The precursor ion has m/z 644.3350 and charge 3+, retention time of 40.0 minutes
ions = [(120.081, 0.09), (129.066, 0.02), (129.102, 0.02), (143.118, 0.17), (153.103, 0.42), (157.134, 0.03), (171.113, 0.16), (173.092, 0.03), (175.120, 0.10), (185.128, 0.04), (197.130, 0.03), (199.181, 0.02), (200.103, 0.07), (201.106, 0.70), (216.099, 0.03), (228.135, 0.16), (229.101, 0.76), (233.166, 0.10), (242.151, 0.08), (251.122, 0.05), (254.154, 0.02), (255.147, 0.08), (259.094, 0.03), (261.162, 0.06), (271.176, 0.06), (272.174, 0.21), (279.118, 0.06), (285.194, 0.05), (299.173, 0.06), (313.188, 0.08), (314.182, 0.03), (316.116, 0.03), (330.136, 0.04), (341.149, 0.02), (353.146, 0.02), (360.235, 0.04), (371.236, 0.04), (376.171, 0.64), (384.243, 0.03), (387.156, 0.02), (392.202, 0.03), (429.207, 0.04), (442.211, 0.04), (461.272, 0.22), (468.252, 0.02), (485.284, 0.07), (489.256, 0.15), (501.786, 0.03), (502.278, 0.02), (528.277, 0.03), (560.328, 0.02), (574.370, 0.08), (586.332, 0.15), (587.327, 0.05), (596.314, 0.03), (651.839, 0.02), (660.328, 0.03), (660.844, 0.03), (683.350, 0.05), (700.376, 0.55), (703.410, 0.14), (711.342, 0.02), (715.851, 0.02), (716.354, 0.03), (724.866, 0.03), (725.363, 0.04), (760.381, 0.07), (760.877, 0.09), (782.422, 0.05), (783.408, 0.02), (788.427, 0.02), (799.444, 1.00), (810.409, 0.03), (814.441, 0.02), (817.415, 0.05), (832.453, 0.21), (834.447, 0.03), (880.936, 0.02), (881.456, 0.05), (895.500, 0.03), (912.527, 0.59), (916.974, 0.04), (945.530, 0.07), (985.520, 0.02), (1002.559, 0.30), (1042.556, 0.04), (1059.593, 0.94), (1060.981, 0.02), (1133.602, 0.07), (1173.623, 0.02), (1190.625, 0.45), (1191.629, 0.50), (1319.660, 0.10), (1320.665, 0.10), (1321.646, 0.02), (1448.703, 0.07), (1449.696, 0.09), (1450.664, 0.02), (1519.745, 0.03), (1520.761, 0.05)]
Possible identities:
1) VAGALAEEGMGLEEITK(+57.02)R	0.90
PTMs: carbamidomethylation on K17
Theoretical neutral mass: 1929.9830 Da
Error: +0.1 ppm
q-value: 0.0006
From protein: Triokinase/FMN cyclase (Tkfc, Q8VC30)
Taxon: Mus musculus
Neutral mass: 1929.983 Da
Peak assignments: 175.120 y1, 360.235 y2, 574.370 y4, 703.410 y5, 832.453 y6, 945.530 y7, 1002.559 y8, 501.786 y8(2+), 1133.602 y9, 1190.625 y10, 1319.660 y11, 660.328 y11(2+), 1448.703 y12, 724.866 y12(2+), 1519.745 y13, 760.381 y13(2+), 880.936 y16(2+), 171.113 b2, 228.135 b3, 299.173 b4, 814.441 y6-H2O, 715.851 y12-H2O(2+), 716.354 y12-NH3(2+), 153.103 b2-H2O, 143.118 a2, 271.176 a4, 200.103 AGA internal, 242.151 GAL internal, 313.188 AGAL internal, 316.116 EEG internal, 725.363 y12(2+) iso1, 760.877 y13(2+) iso1, 1191.629 y10 iso1, 1320.665 y11 iso1, 1449.696 y12 iso1, 1520.761 y13 iso1

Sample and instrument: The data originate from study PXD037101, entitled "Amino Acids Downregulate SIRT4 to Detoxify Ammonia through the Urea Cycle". Species: Mus musculus. Sample conditions: material: liver; extract: carbamyl-lysine peptide immunoenrichment. Cleaved with trypsin. The instrument in this experiment was Orbitrap Fusion Lumos; ions were fragmented by HCD.